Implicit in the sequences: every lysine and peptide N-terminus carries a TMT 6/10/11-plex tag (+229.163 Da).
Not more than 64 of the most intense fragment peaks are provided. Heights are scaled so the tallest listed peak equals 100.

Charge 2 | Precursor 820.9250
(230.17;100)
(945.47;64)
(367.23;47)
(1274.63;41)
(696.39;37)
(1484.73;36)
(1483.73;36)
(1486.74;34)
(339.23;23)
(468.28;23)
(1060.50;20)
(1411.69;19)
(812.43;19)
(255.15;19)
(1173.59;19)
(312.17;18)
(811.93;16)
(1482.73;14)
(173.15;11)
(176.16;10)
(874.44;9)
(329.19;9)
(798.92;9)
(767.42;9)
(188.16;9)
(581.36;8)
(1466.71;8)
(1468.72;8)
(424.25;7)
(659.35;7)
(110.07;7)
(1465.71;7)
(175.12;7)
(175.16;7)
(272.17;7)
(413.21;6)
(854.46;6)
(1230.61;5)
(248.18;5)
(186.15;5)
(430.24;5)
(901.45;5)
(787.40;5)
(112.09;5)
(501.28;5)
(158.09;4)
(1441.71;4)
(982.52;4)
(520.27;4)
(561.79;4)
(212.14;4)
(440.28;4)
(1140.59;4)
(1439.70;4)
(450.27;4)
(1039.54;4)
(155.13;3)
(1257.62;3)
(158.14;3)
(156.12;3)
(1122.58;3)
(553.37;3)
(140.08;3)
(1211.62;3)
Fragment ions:
175.12: y1
272.17: y2
329.19: y3
430.24: y4
501.28: y5
659.35: y7
787.40: y8
874.44: y9
945.47: y10
1060.50: y11
1173.59: y12
1274.63: y13
367.23: b1
468.28: b2
581.36: b3
696.39: b4
767.42: b5
854.46: b6
982.52: b7
1039.54: b8
520.27: b8++
1140.59: b9
1211.62: b10
158.09: y1-NH3
255.15: y2-NH3
312.17: y3-NH3
413.21: y4-NH3
450.27: b2-H2O
1122.58: b9-H2O
561.79: b9-H2O++
339.23: a1
440.28: a2
553.37: a3
811.93: p-H2O++
110.07: immonium H
112.09: immonium R-NH3
230.17: intact tag
812.43: p-H2O++ M+1
Sequence: HTLDASQGTATGPR (confidence 0.99)
PTMs: only the fixed ones
Monoisotopic mass: 1639.8481 Da
From protein: Dihydrolipoamide acetyltransferase component of pyruvate dehydrogenase complex (PDHX, A0A3Q2H4F7)
Protein positions: 199-212
Order not fixed by the main ion series: none

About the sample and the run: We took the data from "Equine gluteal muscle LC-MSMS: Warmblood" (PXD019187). Species: Equus caballus. Conditions of this sample: strain: Warmblood; material: gluteus medius muscle; mixed groups: myofibrillar myopathy and control horses in one TMT10 set; extract: RIPA buffer protein extract, tryptic peptides. The protease used was trypsin. MS instrument: Q Exactive HF.